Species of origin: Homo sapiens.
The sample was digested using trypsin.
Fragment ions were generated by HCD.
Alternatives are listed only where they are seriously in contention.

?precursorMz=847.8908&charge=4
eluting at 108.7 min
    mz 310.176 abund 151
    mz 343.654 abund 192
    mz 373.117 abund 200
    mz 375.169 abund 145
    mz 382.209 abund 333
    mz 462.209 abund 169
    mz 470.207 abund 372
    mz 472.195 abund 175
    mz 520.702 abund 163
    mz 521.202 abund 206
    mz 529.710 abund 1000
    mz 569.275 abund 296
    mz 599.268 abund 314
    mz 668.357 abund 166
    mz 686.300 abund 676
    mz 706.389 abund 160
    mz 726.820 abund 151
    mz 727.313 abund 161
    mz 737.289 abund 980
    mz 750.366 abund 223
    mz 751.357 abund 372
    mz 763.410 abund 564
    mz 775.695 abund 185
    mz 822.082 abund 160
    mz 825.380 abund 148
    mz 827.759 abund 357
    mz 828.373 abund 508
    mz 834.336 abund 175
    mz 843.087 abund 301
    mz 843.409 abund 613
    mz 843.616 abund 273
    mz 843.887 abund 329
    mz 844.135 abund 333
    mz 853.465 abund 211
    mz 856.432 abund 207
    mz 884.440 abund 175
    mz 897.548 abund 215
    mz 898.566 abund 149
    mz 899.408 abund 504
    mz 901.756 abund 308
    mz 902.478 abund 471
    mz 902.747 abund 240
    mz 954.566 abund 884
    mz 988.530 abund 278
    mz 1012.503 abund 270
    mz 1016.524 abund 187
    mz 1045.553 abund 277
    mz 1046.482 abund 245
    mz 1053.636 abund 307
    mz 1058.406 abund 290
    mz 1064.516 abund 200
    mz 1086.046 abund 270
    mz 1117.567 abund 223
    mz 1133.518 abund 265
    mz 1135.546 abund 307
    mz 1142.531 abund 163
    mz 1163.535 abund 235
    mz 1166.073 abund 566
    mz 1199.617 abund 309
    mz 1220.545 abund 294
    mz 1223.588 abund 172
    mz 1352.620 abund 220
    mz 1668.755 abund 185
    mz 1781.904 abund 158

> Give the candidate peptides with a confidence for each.
(carb)-RFDHSPC(cam)DPTITLHGPFFSSFAC(cam)VVC(cam)YK
Posterior probability: 99%

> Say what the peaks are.
  310.176 y2
  470.207 y3
  569.275 y4
  828.373 y6
  899.408 y7
  1046.482 y8
  1133.518 y9
  1220.545 y10
  1668.755 y14
  1166.073 y20 2+
  1223.588 y21 2+
  901.756 y23 3+
  462.209 b3
  599.268 b4
  686.300 b5
  343.654 b5 2+
  472.195 b7 2+
  1058.406 b8
  529.710 b8 2+
  520.702 b8-H2O 2+
  521.202 b8-NH3 2+
  726.820 b12-H2O 2+
  727.313 b12-NH3 2+
  373.117 int(PC(cam)D)